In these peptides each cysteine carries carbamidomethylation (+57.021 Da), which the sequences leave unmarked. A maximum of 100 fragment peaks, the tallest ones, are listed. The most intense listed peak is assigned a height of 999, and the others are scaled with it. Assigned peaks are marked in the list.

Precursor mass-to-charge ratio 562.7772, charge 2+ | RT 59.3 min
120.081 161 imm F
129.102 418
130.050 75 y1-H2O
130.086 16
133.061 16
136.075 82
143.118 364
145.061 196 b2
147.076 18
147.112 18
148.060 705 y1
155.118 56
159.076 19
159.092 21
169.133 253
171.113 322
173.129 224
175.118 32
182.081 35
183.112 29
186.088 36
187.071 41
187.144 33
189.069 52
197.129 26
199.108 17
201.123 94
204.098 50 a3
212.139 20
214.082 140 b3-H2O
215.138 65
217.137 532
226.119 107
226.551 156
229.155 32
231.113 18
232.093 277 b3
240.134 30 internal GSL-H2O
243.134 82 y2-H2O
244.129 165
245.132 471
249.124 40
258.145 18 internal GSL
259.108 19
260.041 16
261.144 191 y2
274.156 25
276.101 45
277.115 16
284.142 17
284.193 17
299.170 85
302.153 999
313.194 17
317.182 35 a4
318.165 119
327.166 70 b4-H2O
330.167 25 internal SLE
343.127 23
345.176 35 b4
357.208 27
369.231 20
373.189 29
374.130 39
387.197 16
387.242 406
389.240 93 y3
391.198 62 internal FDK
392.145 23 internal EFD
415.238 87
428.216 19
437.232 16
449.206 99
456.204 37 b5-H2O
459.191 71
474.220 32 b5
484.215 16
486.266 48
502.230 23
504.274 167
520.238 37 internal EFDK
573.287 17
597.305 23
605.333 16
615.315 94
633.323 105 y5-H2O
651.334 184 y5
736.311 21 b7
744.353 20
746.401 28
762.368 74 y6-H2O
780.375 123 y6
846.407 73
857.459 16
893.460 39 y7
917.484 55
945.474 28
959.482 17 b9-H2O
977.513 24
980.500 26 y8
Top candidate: SGSLEFDKLE
Match probability: 99%
Modifications: none
Precursor mass error: +0.1 ppm
Intensity explained: 31%
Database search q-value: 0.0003
Source protein: TolA-binding protein (CBS1_03930, A0ABX5QRJ4)
Location: 199-208
Organism: Fervidobacterium changbaicum
Measured neutral mass: 1123.540 Da
Termini: one end was not made by the enzyme
Order not shown by the fragments: S1-G2, F6-D7

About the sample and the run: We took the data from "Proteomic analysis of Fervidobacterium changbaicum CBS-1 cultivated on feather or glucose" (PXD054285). The sample was taken from Fervidobacterium changbaicum. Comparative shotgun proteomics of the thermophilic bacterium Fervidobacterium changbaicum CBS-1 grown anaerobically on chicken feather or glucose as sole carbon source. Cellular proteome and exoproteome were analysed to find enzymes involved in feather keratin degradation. Experimental condition: strain: CBS-1; genome: CP026721. Enzyme: trypsin. Spectrometer: Orbitrap Exploris 480.